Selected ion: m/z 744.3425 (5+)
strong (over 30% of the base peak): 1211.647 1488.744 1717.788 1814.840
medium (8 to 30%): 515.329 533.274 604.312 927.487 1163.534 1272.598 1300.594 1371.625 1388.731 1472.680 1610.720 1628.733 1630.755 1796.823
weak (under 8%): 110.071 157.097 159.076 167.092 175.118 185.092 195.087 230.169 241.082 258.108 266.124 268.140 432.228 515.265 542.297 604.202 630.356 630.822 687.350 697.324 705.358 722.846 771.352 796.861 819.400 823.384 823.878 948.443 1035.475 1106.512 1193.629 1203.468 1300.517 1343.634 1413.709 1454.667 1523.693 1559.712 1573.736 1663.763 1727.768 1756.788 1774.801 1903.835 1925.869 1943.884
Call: [TMT6plex]-SDTATGGESAGHATSSQEPSGC[Carbamidomethyl]SDQRPAEDLNIR
Est. probability: 99%
Organism: Homo sapiens; Precursor neutral mass: 3716.676 Da; Order not fixed by the main ion series: S1-D2, S23-D24, P27-E29, L31-I33
Ion assignments:
110.071: immonium H
157.097: int(PS-CO)
159.076: int(TG)
167.092: int(GH-CO)
175.118: y_1
185.092: int(PS)
195.087: int(GH)
230.169: tag ion
258.108: int(QE)
266.124: int(AGH)
432.228: b_2
515.265: b_3-H2O
515.329: y_4
533.274: b_3
542.297: y_9++
604.202: int(PSGC[Carbamidomethyl]SD)
604.312: b_4
630.356: y_5
687.350: b_5-H2O
705.358: b_5
771.352: b_15-H2O++
819.400: b_7
823.878: b_16++
927.487: y_8
948.443: b_8
1035.475: b_9
1106.512: b_10
1163.534: b_11
1193.629: y_10-H2O
1211.647: y_10
1272.598: a_12
1300.594: b_12
1343.634: a_13
1371.625: b_13
1413.709: y_12
1454.667: b_14-H2O
1472.680: b_14
1559.712: b_15
1573.736: y_13
1628.733: b_16-H2O
1630.755: y_14
1717.788: y_15
1756.788: b_17-H2O
1774.801: b_17
1796.823: y_16-H2O
1814.840: y_16
1903.835: b_18
1925.869: y_17-H2O
1943.884: y_17

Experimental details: The origin of the sample is Homo sapiens. Conditions of this sample: strain: hiPSC-derived retinal pigment epithelium (from IMR-90 fibroblast iPSCs); material: cells. enzyme=trypsin. The mass spectrometer used for acquisition was Q Exactive. Fragment peaks have been charge-reduced to 1+ wherever their charge could be determined.